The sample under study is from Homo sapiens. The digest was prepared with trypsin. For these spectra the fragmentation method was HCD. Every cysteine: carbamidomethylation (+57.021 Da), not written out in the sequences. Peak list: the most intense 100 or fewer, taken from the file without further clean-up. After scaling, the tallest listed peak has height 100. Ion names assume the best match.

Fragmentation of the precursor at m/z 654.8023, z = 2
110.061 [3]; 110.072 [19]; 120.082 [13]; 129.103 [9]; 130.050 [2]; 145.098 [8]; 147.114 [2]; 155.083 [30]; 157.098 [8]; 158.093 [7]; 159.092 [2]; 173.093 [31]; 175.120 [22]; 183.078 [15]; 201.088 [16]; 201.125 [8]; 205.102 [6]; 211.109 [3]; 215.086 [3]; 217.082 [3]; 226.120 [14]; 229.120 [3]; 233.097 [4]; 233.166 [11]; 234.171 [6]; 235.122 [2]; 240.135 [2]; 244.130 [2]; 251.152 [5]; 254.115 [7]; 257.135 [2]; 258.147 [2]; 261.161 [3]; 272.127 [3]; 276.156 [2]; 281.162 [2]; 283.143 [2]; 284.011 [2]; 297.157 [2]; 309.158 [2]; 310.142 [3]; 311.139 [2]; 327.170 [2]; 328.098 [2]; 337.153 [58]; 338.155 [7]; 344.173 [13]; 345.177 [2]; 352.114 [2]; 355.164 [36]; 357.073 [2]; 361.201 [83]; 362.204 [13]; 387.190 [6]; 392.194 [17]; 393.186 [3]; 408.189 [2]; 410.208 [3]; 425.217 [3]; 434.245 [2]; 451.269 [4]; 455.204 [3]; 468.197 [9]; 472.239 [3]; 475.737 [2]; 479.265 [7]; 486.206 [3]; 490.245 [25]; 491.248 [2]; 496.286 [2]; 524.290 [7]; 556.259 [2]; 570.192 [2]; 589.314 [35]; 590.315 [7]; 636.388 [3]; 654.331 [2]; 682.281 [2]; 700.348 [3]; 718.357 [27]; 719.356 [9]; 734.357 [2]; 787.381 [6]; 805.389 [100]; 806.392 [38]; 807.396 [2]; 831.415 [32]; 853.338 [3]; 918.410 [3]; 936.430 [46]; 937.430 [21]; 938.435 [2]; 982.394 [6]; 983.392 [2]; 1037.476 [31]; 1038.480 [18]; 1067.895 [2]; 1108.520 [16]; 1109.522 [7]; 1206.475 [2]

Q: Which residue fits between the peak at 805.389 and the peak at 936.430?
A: Observed 131.041, residue mass 131.040, matched to methionine (M).

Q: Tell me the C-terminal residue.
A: R, arginine.

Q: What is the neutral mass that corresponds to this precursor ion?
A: First m/z − 1.00728, then × 2: 1307.590 Da.

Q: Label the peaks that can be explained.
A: 158.093 -> y1-NH3, 159.092 -> immonium W, 173.093 -> a2, 175.120 -> y1, 183.078 -> b2-H2O, 201.088 -> b2, 201.125 -> internal EV-CO, 205.102 -> internal TM-CO, 211.109 -> internal EV-H2O, 215.086 -> internal TM-H2O, 217.082 -> internal SE, 229.120 -> internal EV, 233.097 -> internal TM, 244.130 -> a3, 254.115 -> b3-H2O, 272.127 -> b3, 344.173 -> y2-NH3, 345.177 -> y2-NH3 isotope, 355.164 -> b4-H2O, 361.201 -> y2, 362.204 -> y2 isotope, 472.239 -> y3-H2O, 486.206 -> b5-H2O, 490.245 -> y3, 491.248 -> y3 isotope, 589.314 -> y4, 590.315 -> y4 isotope, 700.348 -> y5-H2O, 718.357 -> y5, 719.356 -> y5 isotope, 787.381 -> y6-H2O, 805.389 -> y6, 806.392 -> y6 isotope, 807.396 -> y6 2nd isotope, 936.430 -> y7, 937.430 -> y7 isotope, 938.435 -> y7 2nd isotope, 1037.476 -> y8, 1038.480 -> y8 isotope, 1108.520 -> y9, 1109.522 -> y9 isotope

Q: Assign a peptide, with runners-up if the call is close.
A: Q(+0.98)AATMSEVEWR [0.99]

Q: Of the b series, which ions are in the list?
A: b2 and b3.